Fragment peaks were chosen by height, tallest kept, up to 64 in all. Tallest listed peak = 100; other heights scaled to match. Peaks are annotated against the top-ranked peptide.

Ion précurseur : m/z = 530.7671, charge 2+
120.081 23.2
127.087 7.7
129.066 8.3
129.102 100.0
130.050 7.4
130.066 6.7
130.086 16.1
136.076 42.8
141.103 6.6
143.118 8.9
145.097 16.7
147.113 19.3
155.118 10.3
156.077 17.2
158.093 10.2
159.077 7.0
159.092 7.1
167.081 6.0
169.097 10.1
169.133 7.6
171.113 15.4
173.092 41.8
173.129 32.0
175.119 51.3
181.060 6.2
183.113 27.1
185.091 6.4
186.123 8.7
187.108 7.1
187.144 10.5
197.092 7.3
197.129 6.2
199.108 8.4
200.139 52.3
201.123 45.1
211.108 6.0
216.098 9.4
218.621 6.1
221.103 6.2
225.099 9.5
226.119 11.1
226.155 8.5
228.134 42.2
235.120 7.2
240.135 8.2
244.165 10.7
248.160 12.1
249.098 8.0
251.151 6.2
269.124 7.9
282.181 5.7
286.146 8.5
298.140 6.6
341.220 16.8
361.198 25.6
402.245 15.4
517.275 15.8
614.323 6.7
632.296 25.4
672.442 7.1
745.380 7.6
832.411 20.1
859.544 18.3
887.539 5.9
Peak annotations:
ion	m/z
y1-NH3+	158.093
y1+	175.119
a2+	201.123
b2-H2O+	211.108
y2-NH3+	286.146
b3-H2O+	298.140
y3+	402.245
y4+	517.275
y5+	632.296
y6+	745.380
y7+	832.411
Candidate: EVSIDDVQR - secure
Formula: C43H73N13O18
Cleavages seen: 6 of 8
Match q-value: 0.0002
Neutral mass: 1059.520 Da

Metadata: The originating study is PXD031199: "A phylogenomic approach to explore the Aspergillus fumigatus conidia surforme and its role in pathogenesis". Conditions of this sample: material: conidial surface peptides (trypsin shaving); medium: potato dextrose agar. Peptides were produced with trypsin as the protease. The experiment used Q Exactive HF as its mass spectrometer.